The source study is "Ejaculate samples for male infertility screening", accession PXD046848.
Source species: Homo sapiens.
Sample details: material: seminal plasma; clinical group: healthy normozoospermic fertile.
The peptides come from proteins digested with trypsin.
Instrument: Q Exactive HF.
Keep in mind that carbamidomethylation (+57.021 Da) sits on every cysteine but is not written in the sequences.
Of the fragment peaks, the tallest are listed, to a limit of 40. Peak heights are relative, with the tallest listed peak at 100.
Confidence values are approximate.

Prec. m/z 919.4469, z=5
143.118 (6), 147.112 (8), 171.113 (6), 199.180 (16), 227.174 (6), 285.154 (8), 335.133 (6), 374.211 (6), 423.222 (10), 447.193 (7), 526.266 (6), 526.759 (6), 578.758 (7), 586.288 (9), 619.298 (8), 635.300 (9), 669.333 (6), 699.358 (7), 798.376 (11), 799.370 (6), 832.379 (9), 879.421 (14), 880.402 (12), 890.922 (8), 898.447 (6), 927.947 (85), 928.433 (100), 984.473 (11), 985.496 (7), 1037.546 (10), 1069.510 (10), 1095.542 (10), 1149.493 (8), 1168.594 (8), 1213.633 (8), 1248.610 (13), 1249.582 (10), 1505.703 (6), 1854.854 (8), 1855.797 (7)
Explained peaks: y(1) = 147.112 | y(3) = 423.222 | y(4) = 586.288 | y(5) = 699.358 | y(14)^2+ = 879.421 | y(15) = 1854.854 | y(15)^2+ = 927.947 | y(16)^2+ = 984.473 | b(2) = 227.174 | b(3) = 374.211 | b(11) = 1248.610 | b(14) = 1505.703 | b(16)^2+ = 890.922 | a(2) = 199.180 | int(GL-CO) = 143.118 | int(GL) = 171.113 | int(NGL) = 285.154 | int(YNG) = 335.133
Assignment: LIM[+15.9949]YSAHDTTVSGLQM[+15.9949]ALDVYNGLLPPYASCHLTELYFEK
How sure: probable
Runners-up: none found
Modified residues: oxidation on M3 and oxidation on M16
Calculated mass: 4592.1954 Da
Matched intensity: 46%
Cleavages seen: 12 of 39
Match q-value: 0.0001
Protein match: Prostatic acid phosphatase (ACP3, P15309)
Protein positions: 283-322
Stretches of unproven order: Y4-V11, S12-L14, Q15-M16, A17-L24, P27-E35, F38-E39